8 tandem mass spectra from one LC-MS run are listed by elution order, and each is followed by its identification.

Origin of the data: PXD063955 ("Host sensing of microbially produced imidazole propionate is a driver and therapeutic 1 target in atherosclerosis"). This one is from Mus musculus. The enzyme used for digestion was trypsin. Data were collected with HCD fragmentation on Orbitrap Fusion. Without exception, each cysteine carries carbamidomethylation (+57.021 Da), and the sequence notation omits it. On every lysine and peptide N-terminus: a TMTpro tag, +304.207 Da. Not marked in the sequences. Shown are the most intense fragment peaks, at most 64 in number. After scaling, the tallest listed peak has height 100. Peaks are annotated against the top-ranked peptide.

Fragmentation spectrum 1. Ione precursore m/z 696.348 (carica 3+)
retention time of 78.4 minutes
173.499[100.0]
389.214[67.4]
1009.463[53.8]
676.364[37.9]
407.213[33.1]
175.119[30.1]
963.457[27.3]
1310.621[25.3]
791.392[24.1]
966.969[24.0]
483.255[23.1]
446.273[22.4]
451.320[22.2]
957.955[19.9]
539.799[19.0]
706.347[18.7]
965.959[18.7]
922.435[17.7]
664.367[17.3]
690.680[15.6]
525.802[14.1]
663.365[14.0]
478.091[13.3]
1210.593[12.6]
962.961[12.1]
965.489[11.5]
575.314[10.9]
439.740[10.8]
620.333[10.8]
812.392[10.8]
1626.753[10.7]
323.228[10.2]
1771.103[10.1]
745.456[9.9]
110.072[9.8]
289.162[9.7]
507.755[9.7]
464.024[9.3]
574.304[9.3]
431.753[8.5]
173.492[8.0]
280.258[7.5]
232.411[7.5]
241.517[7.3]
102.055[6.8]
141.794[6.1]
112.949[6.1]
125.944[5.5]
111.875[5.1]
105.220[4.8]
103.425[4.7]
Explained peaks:
m/z 389.214: b5++
m/z 1009.463: y9+
m/z 676.364: y6+
m/z 175.119: y1+
m/z 1310.621: y12+
m/z 791.392: y7+
m/z 483.255: b7++
m/z 446.273: y4+
m/z 539.799: b8++
m/z 706.347: b11++
m/z 922.435: y8+
m/z 690.680: parent-NH3+++
m/z 965.489: b7+
m/z 575.314: y5+
m/z 439.740: b6++
m/z 812.392: b13-H2O++
m/z 574.304: b9-H2O++
m/z 102.055: imm(E)
Possible identities:
  RGSGDTSISMDTEASIR, 99%
Formula: C77[13C]7H144N24[15N]2O33S | Intensity explained: 46% | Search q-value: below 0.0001 | Protein match: Leucine-rich repeat flightless-interacting protein 1 (Lrrfip1, Q3UZ39) | Order not fixed by the main ion series: R1-D5, A14-I16

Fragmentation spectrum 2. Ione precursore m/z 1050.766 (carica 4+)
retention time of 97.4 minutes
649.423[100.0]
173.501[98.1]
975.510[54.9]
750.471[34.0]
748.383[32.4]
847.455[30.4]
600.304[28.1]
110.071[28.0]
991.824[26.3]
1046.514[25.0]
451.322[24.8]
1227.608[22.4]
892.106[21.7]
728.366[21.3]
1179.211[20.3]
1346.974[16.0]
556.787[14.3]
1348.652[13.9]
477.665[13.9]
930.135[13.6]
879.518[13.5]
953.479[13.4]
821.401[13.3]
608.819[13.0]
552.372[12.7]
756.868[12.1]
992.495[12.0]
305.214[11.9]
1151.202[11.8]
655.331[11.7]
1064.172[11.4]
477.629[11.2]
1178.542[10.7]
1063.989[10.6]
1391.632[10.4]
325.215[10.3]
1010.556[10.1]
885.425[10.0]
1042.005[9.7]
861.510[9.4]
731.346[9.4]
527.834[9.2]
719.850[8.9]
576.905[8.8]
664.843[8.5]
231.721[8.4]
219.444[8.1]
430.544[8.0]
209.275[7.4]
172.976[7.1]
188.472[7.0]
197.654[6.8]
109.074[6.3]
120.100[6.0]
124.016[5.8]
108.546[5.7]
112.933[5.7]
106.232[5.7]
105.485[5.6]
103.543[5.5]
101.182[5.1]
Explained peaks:
m/z 649.423: y3+
m/z 975.510: b7+
m/z 750.471: y4+
m/z 748.383: b5+
m/z 847.455: b6+
m/z 600.304: b9++
m/z 110.071: imm(H)
m/z 991.824: b22+++
m/z 1046.514: parent-NH3++++
m/z 451.322: y1+
m/z 1227.608: y8+
m/z 892.106: b19+++
m/z 728.366: b11++
m/z 556.787: b8++
m/z 879.518: y5+
m/z 953.479: b21+++
m/z 821.401: y12++
m/z 552.372: y2+
m/z 756.868: b12++
m/z 305.214: cleaved tag
m/z 655.331: b10-H2O++
m/z 1064.172: b24+++
m/z 1063.989: b17++
m/z 325.215: y3++
m/z 1010.556: y6+
m/z 885.425: b14++
m/z 861.510: y5-H2O+
m/z 719.850: b11-NH3++
Possible identities:
  GEEGAVQHSQQGQENQDKDIADGCMETPTK, 99%
Formula: C154[13C]21H282N44[15N]6O64S2 | Intensity explained: 61% | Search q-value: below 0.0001 | Protein match: AHNAK nucleoprotein 2 (Ahnak2, A0A7N9VR94) | Order not fixed by the main ion series: G1-A5, Q13-E14, N15-D17, I20-A21, G23-C24

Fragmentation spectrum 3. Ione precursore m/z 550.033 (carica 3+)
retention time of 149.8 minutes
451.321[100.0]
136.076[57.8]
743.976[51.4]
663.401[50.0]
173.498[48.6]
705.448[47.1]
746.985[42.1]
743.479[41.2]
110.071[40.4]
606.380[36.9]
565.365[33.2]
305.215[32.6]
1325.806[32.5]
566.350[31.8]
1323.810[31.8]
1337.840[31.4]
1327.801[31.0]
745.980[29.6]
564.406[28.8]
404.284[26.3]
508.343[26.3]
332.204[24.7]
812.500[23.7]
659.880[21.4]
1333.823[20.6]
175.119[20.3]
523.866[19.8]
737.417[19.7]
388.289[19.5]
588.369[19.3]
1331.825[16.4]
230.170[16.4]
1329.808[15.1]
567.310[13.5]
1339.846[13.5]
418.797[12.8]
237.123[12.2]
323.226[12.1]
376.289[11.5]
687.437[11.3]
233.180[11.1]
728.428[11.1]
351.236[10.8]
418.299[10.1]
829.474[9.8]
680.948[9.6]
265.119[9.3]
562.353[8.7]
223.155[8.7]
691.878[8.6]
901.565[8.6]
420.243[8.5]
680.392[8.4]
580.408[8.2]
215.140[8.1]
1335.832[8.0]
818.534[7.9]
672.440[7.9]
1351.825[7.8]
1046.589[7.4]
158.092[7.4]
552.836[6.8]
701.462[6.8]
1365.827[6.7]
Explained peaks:
m/z 305.215: cleaved tag
m/z 404.284: b1+
m/z 812.500: y7+
m/z 175.119: y1+
m/z 523.866: b4++
m/z 418.797: b2++
m/z 376.289: a1+
m/z 680.948: b7++
m/z 580.408: b5++
m/z 158.092: y1-NH3+
Possible identities:
  VKPLLNSIR, 90%
Formula: C63[13C]14H136N16[15N]4O18 | Intensity explained: 12% | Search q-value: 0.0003 | Protein match: Myosin-9 (Myh9, Q8VDD5) | Order not fixed by the main ion series: P3-L4, N6-S7

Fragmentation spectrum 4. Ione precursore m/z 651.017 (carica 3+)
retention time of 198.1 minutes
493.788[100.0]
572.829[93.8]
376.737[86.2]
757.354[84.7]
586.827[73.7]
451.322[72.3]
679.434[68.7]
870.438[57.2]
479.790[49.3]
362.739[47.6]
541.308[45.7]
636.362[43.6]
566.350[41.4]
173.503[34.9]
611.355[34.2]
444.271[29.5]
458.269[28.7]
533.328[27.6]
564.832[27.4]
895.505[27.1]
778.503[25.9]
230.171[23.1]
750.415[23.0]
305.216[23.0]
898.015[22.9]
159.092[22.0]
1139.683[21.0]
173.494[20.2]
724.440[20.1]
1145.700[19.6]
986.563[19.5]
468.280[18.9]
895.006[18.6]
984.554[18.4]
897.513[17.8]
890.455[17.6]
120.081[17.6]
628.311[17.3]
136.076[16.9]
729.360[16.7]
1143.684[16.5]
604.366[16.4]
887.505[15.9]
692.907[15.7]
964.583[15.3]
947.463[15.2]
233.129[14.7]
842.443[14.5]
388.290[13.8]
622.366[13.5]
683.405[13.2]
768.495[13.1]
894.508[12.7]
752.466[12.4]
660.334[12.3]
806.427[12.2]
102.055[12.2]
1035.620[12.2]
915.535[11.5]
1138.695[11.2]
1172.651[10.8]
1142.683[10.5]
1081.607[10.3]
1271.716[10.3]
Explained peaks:
m/z 757.354: b3+
m/z 451.322: y1+
m/z 870.438: b4+
m/z 541.308: y6++
m/z 611.355: y2+
m/z 305.216: cleaved tag
m/z 724.440: y3+
m/z 468.280: b1+
m/z 984.554: y5+
m/z 628.311: b2+
m/z 136.076: imm(Y)
m/z 729.360: a3+
m/z 887.505: y4+
m/z 842.443: a4+
m/z 102.055: imm(E)
m/z 1081.607: y6+
Possible identities:
  YCELPPYLCK, 99%
Formula: C77[13C]14H141N15[15N]4O23S2 | Intensity explained: 27% | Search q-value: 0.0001 | Protein match: Lysophospholipase D GDPD1 (Gdpd1, Q9CRY7) | Order not fixed by the main ion series: none

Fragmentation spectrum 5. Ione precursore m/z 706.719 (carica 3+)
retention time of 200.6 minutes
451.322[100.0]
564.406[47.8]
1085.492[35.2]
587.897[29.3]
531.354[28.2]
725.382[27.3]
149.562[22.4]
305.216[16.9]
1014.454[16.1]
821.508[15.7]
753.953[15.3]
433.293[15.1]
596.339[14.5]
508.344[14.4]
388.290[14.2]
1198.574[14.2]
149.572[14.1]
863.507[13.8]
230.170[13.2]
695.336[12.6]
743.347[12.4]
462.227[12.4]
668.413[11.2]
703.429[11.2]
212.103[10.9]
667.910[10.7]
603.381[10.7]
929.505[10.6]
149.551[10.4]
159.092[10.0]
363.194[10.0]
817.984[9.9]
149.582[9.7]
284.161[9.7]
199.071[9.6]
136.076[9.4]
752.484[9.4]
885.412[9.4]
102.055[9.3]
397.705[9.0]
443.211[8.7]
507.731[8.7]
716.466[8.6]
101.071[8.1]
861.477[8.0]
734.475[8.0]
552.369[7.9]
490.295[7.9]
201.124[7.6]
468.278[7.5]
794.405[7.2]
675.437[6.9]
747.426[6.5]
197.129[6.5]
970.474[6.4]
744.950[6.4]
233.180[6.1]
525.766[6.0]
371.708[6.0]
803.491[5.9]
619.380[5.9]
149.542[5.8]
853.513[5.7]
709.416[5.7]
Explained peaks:
m/z 451.322: y1+
m/z 564.406: y2+
m/z 1085.492: b6+
m/z 725.382: b3+
m/z 305.216: cleaved tag
m/z 1014.454: b5+
m/z 821.508: y4+
m/z 596.339: b2+
m/z 1198.574: b7+
m/z 136.076: imm(Y)
m/z 885.412: b4+
m/z 102.055: imm(E)
m/z 101.071: imm(Q)
m/z 468.278: b1+
m/z 675.437: y3-NH3+
m/z 803.491: y4-H2O+
Possible identities:
  YQECEALVEQLK, 99%
Formula: C81[13C]14H154N18[15N]4O29S | Intensity explained: 40% | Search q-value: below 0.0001 | Protein match: Isoform 2 of Inhibitor of nuclear factor kappa-B kinase-interacting protein (Ikbip, Q9DBZ1-2) | Order not fixed by the main ion series: E9-Q10

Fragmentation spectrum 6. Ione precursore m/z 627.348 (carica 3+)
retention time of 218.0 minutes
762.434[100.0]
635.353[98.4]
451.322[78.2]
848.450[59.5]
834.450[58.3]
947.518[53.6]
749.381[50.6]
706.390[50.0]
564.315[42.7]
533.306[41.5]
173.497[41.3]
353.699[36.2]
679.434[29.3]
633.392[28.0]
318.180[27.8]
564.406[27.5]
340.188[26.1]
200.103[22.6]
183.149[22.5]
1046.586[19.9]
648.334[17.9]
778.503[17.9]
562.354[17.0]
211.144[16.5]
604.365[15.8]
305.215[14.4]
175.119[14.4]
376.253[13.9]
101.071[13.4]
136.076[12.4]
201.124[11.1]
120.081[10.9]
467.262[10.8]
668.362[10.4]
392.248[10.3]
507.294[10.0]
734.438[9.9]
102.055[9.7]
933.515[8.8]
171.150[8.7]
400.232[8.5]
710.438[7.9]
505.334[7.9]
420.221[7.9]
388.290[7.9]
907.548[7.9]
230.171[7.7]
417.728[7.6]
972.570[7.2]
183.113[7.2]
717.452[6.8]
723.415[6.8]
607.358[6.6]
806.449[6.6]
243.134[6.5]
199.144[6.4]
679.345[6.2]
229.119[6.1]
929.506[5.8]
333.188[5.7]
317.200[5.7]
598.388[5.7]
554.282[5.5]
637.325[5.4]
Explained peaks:
m/z 635.353: b4+
m/z 848.450: y8+
m/z 834.450: b6+
m/z 947.518: y9+
m/z 749.381: y7+
m/z 706.390: b5+
m/z 564.315: b3+
m/z 533.306: y5+
m/z 200.103: int AQ
m/z 1046.586: y10+
m/z 648.334: y6+
m/z 305.215: cleaved tag
m/z 175.119: y1+
m/z 376.253: b1+
m/z 101.071: imm(Q)
m/z 201.124: int VT
m/z 507.294: b2+
m/z 933.515: b7+
m/z 171.150: int VV-CO
m/z 420.221: y4+
m/z 183.113: int VT-H2O
m/z 607.358: a4+
m/z 806.449: a6+
m/z 199.144: int VV
m/z 229.119: int DL
m/z 929.506: y9-H2O+
m/z 333.188: y3+
Possible identities:
  AMGAAQVVVTDLSASR, 99%
Formula: C73[13C]7H139N21[15N]2O26S | Intensity explained: 50% | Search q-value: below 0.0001 | Protein match: Sorbitol dehydrogenase (Sord, Q64442) | Order not fixed by the main ion series: A14-S15
Likely co-fragmented peptide: SLGAEPLEVDLK, charge 3, m/z 627.04; its peaks: y1+ 451.322, b2+ 505.334, b3+ 562.354, y2+ 564.406, b4+ 633.392, y3+ 679.434, b5+ 762.434, y4+ 778.503, y5+ 907.548, b7+ 972.570

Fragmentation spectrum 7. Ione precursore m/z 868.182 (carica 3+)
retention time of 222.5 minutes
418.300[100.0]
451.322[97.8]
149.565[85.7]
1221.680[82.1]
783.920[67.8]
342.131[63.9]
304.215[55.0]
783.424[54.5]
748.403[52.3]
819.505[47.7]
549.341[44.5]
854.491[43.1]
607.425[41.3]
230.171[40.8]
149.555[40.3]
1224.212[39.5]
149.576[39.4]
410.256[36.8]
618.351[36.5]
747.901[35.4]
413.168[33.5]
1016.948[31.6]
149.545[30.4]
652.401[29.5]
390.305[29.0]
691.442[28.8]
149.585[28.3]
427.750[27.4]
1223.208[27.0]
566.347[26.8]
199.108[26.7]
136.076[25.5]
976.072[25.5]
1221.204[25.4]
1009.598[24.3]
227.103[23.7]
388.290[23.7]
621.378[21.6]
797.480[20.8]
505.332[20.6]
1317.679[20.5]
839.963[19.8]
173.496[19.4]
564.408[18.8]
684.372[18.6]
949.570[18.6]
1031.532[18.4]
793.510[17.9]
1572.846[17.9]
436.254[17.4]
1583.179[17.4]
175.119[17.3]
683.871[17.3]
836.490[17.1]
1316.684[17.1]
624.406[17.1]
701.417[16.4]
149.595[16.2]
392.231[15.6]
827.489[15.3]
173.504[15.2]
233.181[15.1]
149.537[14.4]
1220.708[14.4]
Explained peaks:
m/z 418.300: b1+
m/z 451.322: y1+
m/z 1221.680: y8+
m/z 652.401: b3+
m/z 390.305: a1+
m/z 691.442: b7++
m/z 976.072: y12++
m/z 1009.598: y6+
m/z 797.480: b9++
m/z 505.332: b2+
m/z 564.408: y2+
m/z 949.570: b6+
m/z 793.510: y4+
m/z 836.490: b5+
m/z 624.406: a3+
m/z 827.489: y9++
Possible identities:
  LSFPSIKPDTDQTLK, 99%
Formula: C100[13C]21H199N21[15N]6O34 | Intensity explained: 28% | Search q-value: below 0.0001 | Protein match: Zinc finger protein ubi-d4 (Dpf2, Q61103) | Order not fixed by the main ion series: P4-S5, P8-D9, T10-D11, Q12-T13

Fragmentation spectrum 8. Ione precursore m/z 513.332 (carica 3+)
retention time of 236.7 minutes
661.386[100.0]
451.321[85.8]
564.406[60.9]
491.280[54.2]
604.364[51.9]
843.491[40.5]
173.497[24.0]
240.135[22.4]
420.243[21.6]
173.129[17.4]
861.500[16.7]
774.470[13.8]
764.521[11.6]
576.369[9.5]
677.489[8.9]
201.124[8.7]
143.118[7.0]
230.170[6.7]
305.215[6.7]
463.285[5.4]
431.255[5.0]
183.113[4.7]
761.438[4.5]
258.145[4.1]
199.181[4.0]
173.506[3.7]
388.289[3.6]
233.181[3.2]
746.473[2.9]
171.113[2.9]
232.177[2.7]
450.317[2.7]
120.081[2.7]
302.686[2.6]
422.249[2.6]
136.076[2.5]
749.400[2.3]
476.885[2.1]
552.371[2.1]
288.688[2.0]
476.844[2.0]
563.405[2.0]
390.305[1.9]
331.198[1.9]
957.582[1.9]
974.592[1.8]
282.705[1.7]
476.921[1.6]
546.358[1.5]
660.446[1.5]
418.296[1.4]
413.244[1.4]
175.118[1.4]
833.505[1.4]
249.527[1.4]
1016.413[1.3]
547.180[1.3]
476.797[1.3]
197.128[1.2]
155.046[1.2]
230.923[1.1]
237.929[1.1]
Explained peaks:
m/z 661.386: b4+
m/z 451.321: y1+
m/z 564.406: y2+
m/z 491.280: b2+
m/z 604.364: b3+
m/z 843.491: b6-H2O+
m/z 240.135: int GIS-H2O
m/z 420.243: b1+
m/z 173.129: int IS-CO
m/z 861.500: b6+
m/z 774.470: b5+
m/z 764.521: y4+
m/z 576.369: a3+
m/z 677.489: y3+
m/z 201.124: int IS
m/z 143.118: int IG-CO
m/z 305.215: cleaved tag
m/z 463.285: a2+
m/z 183.113: int IS-H2O
m/z 258.145: int GIS
m/z 746.473: a5+
m/z 171.113: int IG
m/z 974.592: b7+
m/z 282.705: y2++
m/z 833.505: a6+
Possible identities:
  DAIGISLLK, 99%
Formula: C58[13C]14H126N12[15N]4O19 | Intensity explained: 84% | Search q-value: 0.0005 | Protein match: N-acylneuraminate cytidylyltransferase (Cmas, Q99KK2) | Order not fixed by the main ion series: none